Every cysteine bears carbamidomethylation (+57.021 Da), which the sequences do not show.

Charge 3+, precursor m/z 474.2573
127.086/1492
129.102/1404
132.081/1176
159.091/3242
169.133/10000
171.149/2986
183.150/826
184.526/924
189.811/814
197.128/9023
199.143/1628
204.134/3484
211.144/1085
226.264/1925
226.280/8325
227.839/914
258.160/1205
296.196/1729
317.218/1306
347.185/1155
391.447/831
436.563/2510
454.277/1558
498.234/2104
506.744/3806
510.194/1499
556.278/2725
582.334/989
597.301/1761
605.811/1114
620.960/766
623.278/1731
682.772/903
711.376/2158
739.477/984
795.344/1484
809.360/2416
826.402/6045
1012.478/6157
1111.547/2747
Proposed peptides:
1) IPVVWDEQHIGK: 0.99
Mods: none
Mass error: -0.7 ppm
Source protein: Isopropylmalate dehydrogenase-like domain-containing protein (CHLRE_02g143250v5, A0A2K3E3Z0)
Species: Chlamydomonas reinhardtii
Measured neutral mass: 1419.750 Da
Order taken from the database: G11-K12
Assignments: [(129.102, "y1-H2O"), (159.091, "imm W"), (169.133, "int. PV-CO"), (171.149, "int. VV-CO"), (183.150, "a2"), (197.128, "int. PV"), (199.143, "int. VV"), (204.134, "y2"), (211.144, "b2"), (296.196, "int. PVV"), (317.218, "y3"), (347.185, "y6-H2O^2+"), (436.563, "y11^3+"), (454.277, "y4"), (498.234, "y8-NH3^2+"), (506.744, "y8^2+"), (510.194, "int. DEQH"), (556.278, "y9^2+"), (582.334, "y5"), (597.301, "y10-NH3^2+"), (605.811, "y10^2+"), (711.376, "y6"), (826.402, "y7"), (1012.478, "y8"), (1111.547, "y9")]

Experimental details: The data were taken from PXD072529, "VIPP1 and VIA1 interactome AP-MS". The study covers Synechocystis sp. PCC 6803 and Chlamydomonas reinhardtii. Experimental condition: extract: co-immunoprecipitation eluate, in-gel trypsin digest. Enzyme: trypsin. Fragmentation by HCD.